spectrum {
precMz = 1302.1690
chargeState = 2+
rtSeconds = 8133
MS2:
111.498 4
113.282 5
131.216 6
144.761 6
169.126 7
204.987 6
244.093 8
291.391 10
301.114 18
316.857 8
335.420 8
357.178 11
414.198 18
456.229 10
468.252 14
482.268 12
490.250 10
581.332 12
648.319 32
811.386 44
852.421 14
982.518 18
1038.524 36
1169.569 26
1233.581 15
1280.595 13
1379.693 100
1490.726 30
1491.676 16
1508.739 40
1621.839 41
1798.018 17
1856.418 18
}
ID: LGNEVLENLIEPLMGGIYGTDIDK
Estimated probability: 90%
Other candidates: none in contention
Calculated monoisotopic mass: 2602.3200 Da | Cleavages seen: 9 of 23 | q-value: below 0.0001
Fragment assignments: y13 1379.693; y7 811.386; y15 1621.839; y14 1508.739; y10 1038.524; y6 648.319; y14-18 1490.726; y11 1169.569; b9 982.518; b4 414.198; int GNE 301.114; y14-17 1491.676; b8-17 852.421; int LEN 357.178; y4 490.250; int PLMGG 456.229; int NE 244.093

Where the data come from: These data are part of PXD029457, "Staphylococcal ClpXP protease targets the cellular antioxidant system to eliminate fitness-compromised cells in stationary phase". Sampled organism(s): Staphylococcus aureus. The study asks how Staphylococcus aureus maintains population fitness in stationary phase after growth with excess glucose, proposing that acetate-induced protein damage triggers ClpXP-dependent cell death by degrading antioxidant capacity. Proteomes of a clpP mutant and wild type were compared in stationary phase, with three biological replicates per group. The digestion used trypsin. The data come from Orbitrap Fusion Lumos.